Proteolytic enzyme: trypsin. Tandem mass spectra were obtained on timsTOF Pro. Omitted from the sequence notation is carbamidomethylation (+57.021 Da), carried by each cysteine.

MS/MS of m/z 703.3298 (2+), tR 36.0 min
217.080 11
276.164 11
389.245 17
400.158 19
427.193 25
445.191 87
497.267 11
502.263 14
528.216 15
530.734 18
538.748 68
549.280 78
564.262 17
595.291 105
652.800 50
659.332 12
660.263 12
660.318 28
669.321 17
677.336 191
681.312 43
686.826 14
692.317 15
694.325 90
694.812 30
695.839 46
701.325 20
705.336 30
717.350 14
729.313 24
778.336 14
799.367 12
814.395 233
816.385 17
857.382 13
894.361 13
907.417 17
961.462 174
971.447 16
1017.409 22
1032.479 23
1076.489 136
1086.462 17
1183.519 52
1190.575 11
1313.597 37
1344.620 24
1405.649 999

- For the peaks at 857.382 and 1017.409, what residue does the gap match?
  Measured gap 160.027 versus residue mass 160.031: a match to cysteine (C) with carbamidomethylation.

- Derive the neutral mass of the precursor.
  Multiplying (m/z − 1.00728) by 2 gives a neutral mass of 1404.645 Da.

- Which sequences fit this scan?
  TDIDFHQCITR (99%)

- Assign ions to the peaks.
  276.16 = y2 | 389.25 = y3 | 549.28 = y4 | 677.34 = y5 | 814.40 = y6 | 961.46 = y7 | 1076.49 = y8 | 538.75 = y8^2 | 595.29 = y9^2 | 652.80 = y10^2 | 217.08 = b2 | 445.19 = b4 | 729.31 = b6 | 857.38 = b7 | 1017.41 = b8 | 659.33 = y5-H2O | 660.32 = y5-NH3 | 701.33 = a6 | 694.33 = parent-H2O^2 | 694.81 = parent-NH3^2 | 1405.65 = parent | 400.16 = DFH internal | 528.22 = DFHQ internal

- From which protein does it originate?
  Complement component C7 (c7b, A0A6P6M1N7, Carassius auratus), residues 317 to 327.

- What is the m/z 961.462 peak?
  The signal at m/z 961.462 corresponds to y7, namely the last 7 residues (FHQCITR), charge 1+.

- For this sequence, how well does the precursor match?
  We calculate m/z 703.3301, so the error is -0.4 ppm.